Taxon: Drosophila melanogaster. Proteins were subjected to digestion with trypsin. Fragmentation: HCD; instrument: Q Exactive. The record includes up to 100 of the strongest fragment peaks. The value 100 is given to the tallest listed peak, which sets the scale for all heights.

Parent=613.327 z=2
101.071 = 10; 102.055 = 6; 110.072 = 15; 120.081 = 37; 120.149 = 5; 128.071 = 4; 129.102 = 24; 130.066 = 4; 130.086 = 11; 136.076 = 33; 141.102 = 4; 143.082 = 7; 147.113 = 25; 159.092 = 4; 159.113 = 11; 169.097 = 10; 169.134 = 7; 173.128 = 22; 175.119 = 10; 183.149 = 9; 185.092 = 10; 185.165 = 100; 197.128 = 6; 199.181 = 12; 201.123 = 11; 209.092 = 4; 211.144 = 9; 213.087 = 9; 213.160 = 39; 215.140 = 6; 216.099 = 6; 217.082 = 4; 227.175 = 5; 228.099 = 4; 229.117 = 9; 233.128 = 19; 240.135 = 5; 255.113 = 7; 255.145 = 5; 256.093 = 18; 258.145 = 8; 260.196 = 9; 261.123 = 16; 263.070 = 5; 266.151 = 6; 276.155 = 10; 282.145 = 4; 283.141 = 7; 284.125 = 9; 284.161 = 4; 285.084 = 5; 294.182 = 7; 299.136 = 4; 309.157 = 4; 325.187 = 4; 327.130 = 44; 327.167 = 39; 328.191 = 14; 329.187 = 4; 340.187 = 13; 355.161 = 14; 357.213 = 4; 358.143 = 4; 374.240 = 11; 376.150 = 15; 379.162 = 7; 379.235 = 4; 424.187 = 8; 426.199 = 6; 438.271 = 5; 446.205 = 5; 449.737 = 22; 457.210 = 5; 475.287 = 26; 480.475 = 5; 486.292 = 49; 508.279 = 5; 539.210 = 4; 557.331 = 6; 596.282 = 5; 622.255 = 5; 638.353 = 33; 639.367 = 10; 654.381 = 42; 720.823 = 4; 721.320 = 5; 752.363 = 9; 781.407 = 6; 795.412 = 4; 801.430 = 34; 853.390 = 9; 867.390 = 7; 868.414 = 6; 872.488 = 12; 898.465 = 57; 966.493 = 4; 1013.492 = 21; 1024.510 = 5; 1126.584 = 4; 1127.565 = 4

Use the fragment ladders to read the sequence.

Precursor m/z 613.327, charge 2+, neutral mass 1224.639 Da.

Stepping through the y ions from the C-terminus, beginning from water plus a proton (19.018):
y1 147.113: +128.095 = K
y2 260.196: +113.083 = L/I
y3 374.240: +114.044 = N
y4 475.287: +101.047 = T
y5 638.353: +163.066 = Y
y7 898.465: +260.112 = a gap consistent with L/I + M(+15.99), or P + Y
y8 1013.492: +115.027 = D
y9 1126.584: +113.092 = L/I
MH+ - last y ion: 99.06 = V

b series, N-terminal end first, starting from the mass of a proton (1.007):
b2 213.160: +212.153 = a gap consistent with L/I + V
b3 328.191: +115.031 = D

Putting the steps together: VLD[260.112 Da]YTNLK. This is not a full sequence. Any L could be I.

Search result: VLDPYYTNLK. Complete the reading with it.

PY weighs 260.116, for the gap of 260.112.
Its calculated mass is 1224.639 Da, and the precursor gives 1224.639.

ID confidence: 0.99
Peak identities: {"y1-H2O": 129.102, "y1-NH3": 130.086, "Y immonium": 136.076, "y1": 147.113, "a2": 185.165, "b2": 213.160, "y2": 260.196, "b3": 328.191, "y3-NH3": 357.213, "y3": 374.240, "int DPY": 376.150, "int YTN": 379.162, "int PYY": 424.187, "y7 2+": 449.737, "y4": 475.287, "int DPYY": 539.210, "y5": 638.353, "int PYYTNL": 752.363, "y7": 898.465, "y8": 1013.492, "y9": 1126.584}